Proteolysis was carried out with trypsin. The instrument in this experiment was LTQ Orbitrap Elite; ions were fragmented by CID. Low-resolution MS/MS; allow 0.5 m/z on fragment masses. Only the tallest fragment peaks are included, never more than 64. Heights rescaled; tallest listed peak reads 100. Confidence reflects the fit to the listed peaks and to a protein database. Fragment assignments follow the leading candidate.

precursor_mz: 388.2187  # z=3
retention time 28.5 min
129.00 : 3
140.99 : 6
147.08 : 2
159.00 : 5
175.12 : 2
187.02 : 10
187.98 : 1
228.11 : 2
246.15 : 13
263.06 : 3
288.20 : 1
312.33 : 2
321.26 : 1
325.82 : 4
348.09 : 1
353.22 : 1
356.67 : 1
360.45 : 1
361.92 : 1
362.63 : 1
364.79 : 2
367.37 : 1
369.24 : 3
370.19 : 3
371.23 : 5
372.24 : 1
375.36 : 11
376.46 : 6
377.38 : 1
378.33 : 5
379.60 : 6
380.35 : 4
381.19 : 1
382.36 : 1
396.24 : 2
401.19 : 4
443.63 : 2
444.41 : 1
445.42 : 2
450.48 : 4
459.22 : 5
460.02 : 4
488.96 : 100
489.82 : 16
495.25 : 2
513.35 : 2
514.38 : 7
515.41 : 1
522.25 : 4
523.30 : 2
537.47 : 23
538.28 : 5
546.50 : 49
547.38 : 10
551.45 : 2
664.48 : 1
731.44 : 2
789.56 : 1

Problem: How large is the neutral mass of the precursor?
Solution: 1161.634 Da, calculated as (m/z − 1.00728) × 3.

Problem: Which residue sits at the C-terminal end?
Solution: Lysine (K).

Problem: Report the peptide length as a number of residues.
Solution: It contains 10 residues.

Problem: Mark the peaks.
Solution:
| m/z | ion |
|---|---|
| 246.15 | y2 |
| 522.25 | y4 |
| 325.82 | y5++ |
| 488.96 | y8++ |
| 546.50 | y9++ |
| 187.02 | b2 |
| 459.22 | b8++ |
| 129.00 | y1-H2O |
| 537.47 | y9-H2O++ |
| 159.00 | a2 |
| 375.36 | y6++ or y3 |

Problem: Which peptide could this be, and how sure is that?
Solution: {"ADGK[+42.0106]VKFEVK": 0.90, "ADGKVK[+42.0106]FEVK": 0.10}
Same sequence; the site is what is uncertain.

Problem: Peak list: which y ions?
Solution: y2, y4, y5, y8 and y9.

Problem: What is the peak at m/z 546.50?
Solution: m/z 546.50 is assigned as y9++, that is, the last 9 residues (DGKVKFEVK), charge 2+.